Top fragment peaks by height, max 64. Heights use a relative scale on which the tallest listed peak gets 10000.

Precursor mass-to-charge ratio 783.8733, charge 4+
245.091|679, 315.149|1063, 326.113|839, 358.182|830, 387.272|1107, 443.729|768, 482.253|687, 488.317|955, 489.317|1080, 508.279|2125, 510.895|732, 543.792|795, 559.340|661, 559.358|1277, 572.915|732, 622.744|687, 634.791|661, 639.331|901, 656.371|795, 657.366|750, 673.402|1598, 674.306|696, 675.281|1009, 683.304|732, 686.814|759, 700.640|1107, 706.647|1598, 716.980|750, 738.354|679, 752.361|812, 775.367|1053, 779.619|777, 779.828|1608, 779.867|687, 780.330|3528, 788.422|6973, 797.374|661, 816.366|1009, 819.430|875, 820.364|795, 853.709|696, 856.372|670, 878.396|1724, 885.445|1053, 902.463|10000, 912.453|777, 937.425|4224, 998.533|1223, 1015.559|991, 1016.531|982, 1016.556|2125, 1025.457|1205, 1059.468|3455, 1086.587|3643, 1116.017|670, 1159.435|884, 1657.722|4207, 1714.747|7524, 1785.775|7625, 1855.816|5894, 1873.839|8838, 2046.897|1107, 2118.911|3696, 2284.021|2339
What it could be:
1) YEDHDAYGAHTLGQVGAAW[+3.9949]ALNDNATVLR: 0.40
Interpreted peaks:
245.091|679 <unassigned>, 315.149|1063 <unassigned>, 326.113|839 <unassigned>, 358.182|830 <unassigned>, 387.272|1107 <y3>, 443.729|768 <unassigned>, 482.253|687 <unassigned>, 488.317|955 <y4>, 489.317|1080 <unassigned>, 508.279|2125 <y9²⁺>, 510.895|732 <unassigned>, 543.792|795 <y10²⁺>, 559.340|661 <unassigned>, 559.358|1277 <y5>, 572.915|732 <unassigned>, 622.744|687 <unassigned>, 634.791|661 <unassigned>, 639.331|901 <unassigned>, 656.371|795 <y6-NH3>, 657.366|750 <unassigned>, 673.402|1598 <y6>, 674.306|696 <unassigned>, 675.281|1009 <unassigned>, 683.304|732 <unassigned>, 686.814|759 <unassigned>, 700.640|1107 <unassigned>, 706.647|1598 <b20³⁺>, 716.980|750 <unassigned>, 738.354|679 <unassigned>, 752.361|812 <unassigned>, 775.367|1053 <unassigned>, 779.619|777 <prec-NH3⁴⁺>, 779.828|1608 <b14²⁺>, 779.867|687 <prec-NH3⁴⁺ 13C>, 780.330|3528 <unassigned>, 788.422|6973 <y7>, 797.374|661 <unassigned>, 816.366|1009 <unassigned>, 819.430|875 <unassigned>, 820.364|795 <b15-H2O²⁺>, 853.709|696 <unassigned>, 856.372|670 <unassigned>, 878.396|1724 <unassigned>, 885.445|1053 <y8-NH3>, 902.463|10000 <y8>, 912.453|777 <unassigned>, 937.425|4224 <unassigned>, 998.533|1223 <y9-NH3>, 1015.559|991 <y9>, 1016.531|982 <unassigned>, 1016.556|2125 <unassigned>, 1025.457|1205 <unassigned>, 1059.468|3455 <b20²⁺>, 1086.587|3643 <y10>, 1116.017|670 <b21²⁺>, 1159.435|884 <b10>, 1657.722|4207 <b15>, 1714.747|7524 <b16>, 1785.775|7625 <b17>, 1855.816|5894 <unassigned>, 1873.839|8838 <unassigned>, 2046.897|1107 <b19>, 2118.911|3696 <unassigned>, 2284.021|2339 <unassigned>

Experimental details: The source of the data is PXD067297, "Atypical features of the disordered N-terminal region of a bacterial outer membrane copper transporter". The sample material stems from Caulobacter vibrioides NA1000. Experimental condition: strain: NA1000; medium: PYE. Digestion was done with trypsin. For these measurements the instrument was timsTOF Pro.